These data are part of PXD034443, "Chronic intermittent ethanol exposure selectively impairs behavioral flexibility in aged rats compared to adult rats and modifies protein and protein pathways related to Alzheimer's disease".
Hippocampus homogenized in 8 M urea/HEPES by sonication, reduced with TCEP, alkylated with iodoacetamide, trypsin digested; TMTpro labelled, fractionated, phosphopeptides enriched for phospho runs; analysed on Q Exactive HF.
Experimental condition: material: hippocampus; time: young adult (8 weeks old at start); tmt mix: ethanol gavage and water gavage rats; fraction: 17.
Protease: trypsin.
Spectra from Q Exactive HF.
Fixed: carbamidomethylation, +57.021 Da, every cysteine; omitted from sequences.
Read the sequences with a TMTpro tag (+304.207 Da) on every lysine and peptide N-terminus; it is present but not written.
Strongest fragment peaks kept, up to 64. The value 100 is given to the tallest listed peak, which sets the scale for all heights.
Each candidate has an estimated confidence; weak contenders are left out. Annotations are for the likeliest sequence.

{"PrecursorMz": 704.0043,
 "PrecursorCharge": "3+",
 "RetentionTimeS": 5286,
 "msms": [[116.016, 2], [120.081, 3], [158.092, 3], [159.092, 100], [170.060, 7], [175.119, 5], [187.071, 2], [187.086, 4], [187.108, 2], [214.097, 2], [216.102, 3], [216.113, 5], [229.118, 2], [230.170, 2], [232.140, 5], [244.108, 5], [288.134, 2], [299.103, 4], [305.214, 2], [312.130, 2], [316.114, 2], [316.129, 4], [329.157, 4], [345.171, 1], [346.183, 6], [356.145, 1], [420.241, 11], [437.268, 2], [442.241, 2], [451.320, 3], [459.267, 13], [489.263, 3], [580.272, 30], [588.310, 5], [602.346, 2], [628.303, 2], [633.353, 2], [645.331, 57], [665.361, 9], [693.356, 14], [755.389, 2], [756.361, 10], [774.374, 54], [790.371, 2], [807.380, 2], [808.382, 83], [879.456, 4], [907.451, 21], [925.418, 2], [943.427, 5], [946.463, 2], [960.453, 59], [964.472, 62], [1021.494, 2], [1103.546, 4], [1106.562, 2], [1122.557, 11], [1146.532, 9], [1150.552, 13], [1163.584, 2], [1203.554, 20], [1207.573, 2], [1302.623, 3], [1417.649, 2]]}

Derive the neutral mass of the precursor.
2108.991 Da. Working: subtract the proton mass 1.00728 from the m/z, then multiply by 3.

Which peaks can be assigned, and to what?
y1-NH3 at 158.092 | imm. W at 159.092 | y1 at 175.119 | internal EG at 187.071 | internal GW-CO at 216.113 | internal ID at 229.118 | y2 at 232.140 | internal GW at 244.108 | internal WE-CO at 288.134 | intact tag at 305.214 | internal EGE at 316.114 | internal WE at 316.129 | y3-NH3 at 329.157 | y3 at 346.183 | b1 at 420.241 | y4-NH3 at 442.241 | y4 at 459.267 | b2 at 580.272 | y5 at 588.310 | y6-NH3 at 628.303 | y6 at 645.331 | a3 at 665.361 | b3 at 693.356 | y7-H2O at 756.361 | y7 at 774.374 | b4-H2O at 790.371 | b4 at 808.382 | a5 at 879.456 | b5 at 907.451 | y8-NH3 at 943.427 | b6-H2O at 946.463 | y8 at 960.453 | b6 at 964.472 | a7 at 1122.557 | y9 at 1146.532 | b7 at 1150.552 | y10 at 1203.554 | y11 at 1302.623 | y12 at 1417.649

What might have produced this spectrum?
DCIDVGWWEGELNGR
Posterior probability: 0.99

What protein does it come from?
SH3 domain-containing kinase-binding protein 1 (Sh3kbp1, Q925Q9), residues 344 to 358.

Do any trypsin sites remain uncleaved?
Missed sites: 0.